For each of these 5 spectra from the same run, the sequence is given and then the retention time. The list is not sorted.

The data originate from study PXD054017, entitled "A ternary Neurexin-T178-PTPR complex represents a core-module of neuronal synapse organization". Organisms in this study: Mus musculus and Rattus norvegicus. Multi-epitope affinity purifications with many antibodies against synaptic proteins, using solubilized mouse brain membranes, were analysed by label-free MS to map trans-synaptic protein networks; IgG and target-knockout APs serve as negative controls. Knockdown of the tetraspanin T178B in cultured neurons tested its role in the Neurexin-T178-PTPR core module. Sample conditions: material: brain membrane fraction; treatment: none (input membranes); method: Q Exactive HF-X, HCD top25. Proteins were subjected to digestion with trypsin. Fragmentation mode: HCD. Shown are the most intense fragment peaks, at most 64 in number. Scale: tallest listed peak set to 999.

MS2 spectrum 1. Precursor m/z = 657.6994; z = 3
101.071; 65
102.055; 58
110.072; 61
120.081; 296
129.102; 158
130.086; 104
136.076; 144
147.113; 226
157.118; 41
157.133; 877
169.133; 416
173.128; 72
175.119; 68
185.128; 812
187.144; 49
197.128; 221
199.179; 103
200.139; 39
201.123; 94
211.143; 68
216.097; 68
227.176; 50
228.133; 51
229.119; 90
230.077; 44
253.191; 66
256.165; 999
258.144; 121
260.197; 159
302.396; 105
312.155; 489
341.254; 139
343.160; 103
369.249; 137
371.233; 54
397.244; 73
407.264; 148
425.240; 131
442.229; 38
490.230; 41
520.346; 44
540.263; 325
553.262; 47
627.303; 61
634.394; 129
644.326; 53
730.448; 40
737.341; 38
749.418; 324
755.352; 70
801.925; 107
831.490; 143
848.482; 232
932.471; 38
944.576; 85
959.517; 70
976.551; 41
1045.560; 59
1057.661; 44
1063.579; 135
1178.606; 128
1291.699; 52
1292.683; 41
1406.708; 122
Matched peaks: 147.113 is y1, 260.197 is y2, 407.264 is y3, 520.346 is y4, 634.394 is y5, 749.418 is y6, 848.482 is y7, 976.551 is y8, 1063.579 is y9, 1178.606 is y10, 1291.699 is y11, 1406.708 is y12, 801.925 is y14^2, 185.128 is b2, 256.165 is b3, 369.249 is b4, 129.102 is y1-H2O, 130.086 is y1-NH3, 959.517 is y8-NH3, 1045.560 is y9-H2O, 157.133 is a2, 341.254 is a4, 169.133 is internal-PV-CO, 197.128 is internal-PV, 200.139 is internal-QV-CO, 201.123 is internal-DL-CO, 211.143 is internal-IP, 216.097 is internal-SQ, 228.133 is internal-QV, 229.119 is internal-DL, 230.077 is internal-N[+0.9840]N, 312.155 is internal-PVD, 343.160 is internal-QVN[+0.9840], 425.240 is internal-IPVD, 442.229 is internal-VN[+0.9840]NL, 490.230 is internal-N[+0.9840]NLF, 540.263 is internal-PVDLD, 627.303 is internal-PVDLDS, 101.071 is Imm-Q, 120.081 is Imm-F, 1292.683 is y11 13C
Rank 1: AIAIPVDLDSQVN[+0.9840]NLFLK [0.95]
Elution time: 134.5 minutes

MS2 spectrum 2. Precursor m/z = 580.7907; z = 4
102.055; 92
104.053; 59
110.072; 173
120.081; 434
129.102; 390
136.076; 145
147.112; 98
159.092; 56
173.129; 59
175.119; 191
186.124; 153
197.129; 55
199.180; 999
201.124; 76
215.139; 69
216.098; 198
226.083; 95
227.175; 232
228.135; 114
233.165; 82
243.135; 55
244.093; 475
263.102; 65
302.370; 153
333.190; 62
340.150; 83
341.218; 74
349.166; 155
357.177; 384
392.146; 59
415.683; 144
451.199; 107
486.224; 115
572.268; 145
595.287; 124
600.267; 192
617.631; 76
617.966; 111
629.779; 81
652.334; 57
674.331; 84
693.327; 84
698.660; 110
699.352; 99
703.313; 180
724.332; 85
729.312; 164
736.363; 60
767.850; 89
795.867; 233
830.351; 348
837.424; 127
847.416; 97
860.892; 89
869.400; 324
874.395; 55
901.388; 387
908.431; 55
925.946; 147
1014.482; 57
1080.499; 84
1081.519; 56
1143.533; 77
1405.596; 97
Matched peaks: 175.119 is y1, 349.166 is y2, 486.224 is y3, 600.267 is y4, 729.312 is y5, 830.351 is y6, 415.683 is y6^2, 901.388 is y7, 451.199 is y7^2, 1014.482 is y8, 1143.533 is y9, 572.268 is y9^2, 629.779 is y10^2, 1405.596 is y11, 703.313 is y11^2, 795.867 is y13^2, 869.400 is y14^2, 925.946 is y15^2, 617.631 is y15^3, 698.660 is y17^3, 736.363 is y18^3, 227.175 is b2, 341.218 is b3, 860.892 is y14-NH3^2, 199.180 is a2, 186.124 is internal-GK, 215.139 is internal-EL-CO, 216.098 is internal-NE-CO, 226.083 is internal-NE-H2O, 228.135 is internal-LN, 243.135 is internal-EL, 244.093 is internal-NE, 263.102 is internal-FD, 333.190 is internal-FGK, 357.177 is internal-LNE, 392.146 is internal-FDE, 102.055 is Imm-E, 110.072 is Imm-H, 120.081 is Imm-F, 617.966 is y15^3 13C
Rank 1: LLNELFGKFDELATENHC[+71.0371]R [0.90]
Elution time: 124.2 minutes

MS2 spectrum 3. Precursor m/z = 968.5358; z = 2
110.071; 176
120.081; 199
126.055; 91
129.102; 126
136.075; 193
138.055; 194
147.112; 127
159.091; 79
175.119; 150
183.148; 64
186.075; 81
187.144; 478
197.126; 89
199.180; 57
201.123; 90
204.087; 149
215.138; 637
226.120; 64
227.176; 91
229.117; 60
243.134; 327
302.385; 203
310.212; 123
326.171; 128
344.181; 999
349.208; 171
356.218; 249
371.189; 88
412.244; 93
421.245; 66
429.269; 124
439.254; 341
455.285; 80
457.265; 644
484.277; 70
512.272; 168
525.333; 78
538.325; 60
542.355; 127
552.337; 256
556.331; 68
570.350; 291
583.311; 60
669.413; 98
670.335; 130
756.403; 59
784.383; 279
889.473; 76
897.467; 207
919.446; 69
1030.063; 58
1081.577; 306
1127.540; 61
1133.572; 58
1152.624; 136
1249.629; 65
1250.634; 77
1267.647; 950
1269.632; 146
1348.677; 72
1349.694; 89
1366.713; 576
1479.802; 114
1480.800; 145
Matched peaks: 147.112 is y1, 349.208 is y3, 512.272 is y4, 583.311 is y5, 670.335 is y6, 784.383 is y7, 897.467 is y8, 1081.577 is y10, 1152.624 is y11, 1267.647 is y12, 1366.713 is y13, 1479.802 is y14, 215.138 is b2, 344.181 is b3, 457.265 is b4, 570.350 is b5, 669.413 is b6, 129.102 is y1-H2O, 1249.629 is y12-H2O, 1250.634 is y12-NH3, 1349.694 is y13-NH3, 197.126 is b2-H2O, 326.171 is b3-H2O, 439.254 is b4-H2O, 552.337 is b5-H2O, 187.144 is a2, 429.269 is a4, 542.355 is a5, 199.180 is internal-LL-CO, 227.176 is internal-LL, 243.134 is internal-LE, 356.218 is internal-LEL, 371.189 is internal-N[+0.9840]AIA, 455.285 is internal-ELLV, 136.075 is Imm-Y, 1480.800 is y14 13C
Rank 1: TLELLVN[+0.9840]AIAINSAYTTK [0.99]
Elution time: 124.3 minutes

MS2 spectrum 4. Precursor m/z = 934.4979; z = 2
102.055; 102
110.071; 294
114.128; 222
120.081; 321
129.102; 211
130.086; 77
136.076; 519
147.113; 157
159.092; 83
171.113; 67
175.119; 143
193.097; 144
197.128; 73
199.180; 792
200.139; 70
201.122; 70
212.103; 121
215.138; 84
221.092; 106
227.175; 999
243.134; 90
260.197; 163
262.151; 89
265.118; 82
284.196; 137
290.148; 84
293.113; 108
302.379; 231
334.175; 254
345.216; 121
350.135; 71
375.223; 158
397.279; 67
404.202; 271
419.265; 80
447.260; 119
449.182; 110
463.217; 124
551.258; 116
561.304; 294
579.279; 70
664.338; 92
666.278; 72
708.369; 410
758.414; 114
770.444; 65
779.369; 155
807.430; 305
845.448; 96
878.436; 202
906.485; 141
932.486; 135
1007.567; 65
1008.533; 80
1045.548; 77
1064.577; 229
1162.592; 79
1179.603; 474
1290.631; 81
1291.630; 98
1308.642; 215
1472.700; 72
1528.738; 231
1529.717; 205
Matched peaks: 147.113 is y1, 260.197 is y2, 375.223 is y3, 561.304 is y4, 708.369 is y5, 807.430 is y6, 1007.567 is y8, 1064.577 is y9, 1179.603 is y10, 1308.642 is y11, 1528.738 is y13, 227.175 is b2, 397.279 is b4, 129.102 is y1-H2O, 130.086 is y1-NH3, 1162.592 is y10-NH3, 1291.630 is y11-NH3, 199.180 is a2, 171.113 is internal-IG, 193.097 is internal-GY-CO, 201.122 is internal-TV, 221.092 is internal-GY, 265.118 is internal-YE-CO, 284.196 is internal-LIG, 293.113 is internal-YE, 334.175 is internal-IGY, 350.135 is internal-GYE, 447.260 is internal-LIGY, 449.182 is internal-FWD, 463.217 is internal-IGYE, 102.055 is Imm-E, 120.081 is Imm-F, 136.076 is Imm-Y, 159.092 is Imm-W, 1529.717 is y13 13C
Rank 1: LLIGYEN[+0.9840]GTVVFWDLK [0.98]
Elution time: 135.5 minutes

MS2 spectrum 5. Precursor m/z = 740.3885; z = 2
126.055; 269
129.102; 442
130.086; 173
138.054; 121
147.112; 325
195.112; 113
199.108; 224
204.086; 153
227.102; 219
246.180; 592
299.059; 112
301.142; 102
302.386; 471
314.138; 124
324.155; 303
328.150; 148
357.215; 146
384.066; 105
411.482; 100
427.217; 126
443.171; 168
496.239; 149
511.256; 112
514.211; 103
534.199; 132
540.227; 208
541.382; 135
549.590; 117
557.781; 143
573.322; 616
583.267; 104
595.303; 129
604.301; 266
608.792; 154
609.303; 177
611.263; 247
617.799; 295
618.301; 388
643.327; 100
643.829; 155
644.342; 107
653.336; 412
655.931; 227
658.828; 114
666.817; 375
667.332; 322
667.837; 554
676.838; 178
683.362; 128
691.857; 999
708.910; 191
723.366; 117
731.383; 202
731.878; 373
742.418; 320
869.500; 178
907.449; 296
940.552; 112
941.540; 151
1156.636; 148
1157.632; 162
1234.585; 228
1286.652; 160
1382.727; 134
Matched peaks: 147.112 is y1, 246.180 is y2, 573.322 is y5, 869.500 is y8, 940.552 is y9, 643.327 is y12^2, 1382.727 is y13, 691.857 is y13^2, 195.112 is b2, 324.155 is b3, 540.227 is b5, 611.263 is b6, 907.449 is b9, 1234.585 is b12, 617.799 is b12^2, 667.332 is b13^2, 129.102 is y1-H2O, 130.086 is y1-NH3, 357.215 is y3-H2O, 608.792 is b12-H2O^2, 658.828 is b13-NH3^2, 583.267 is a6, 731.383 is parent-H2O^2, 731.878 is parent-NH3^2, 199.108 is internal-PT, 227.102 is internal-PE, 314.138 is internal-PES, 328.150 is internal-PTE, 427.217 is internal-PTEV, 443.171 is internal-PESE, 496.239 is internal-PAPTE, 514.211 is internal-PESEA, 595.303 is internal-PAPTEV, 609.303 is b12-H2O^2 13C, 618.301 is b12^2 13C, 643.829 is y12^2 13C
Rank 1: PPESEAKPAPTEVK [0.99]
Elution time: 33.0 minutes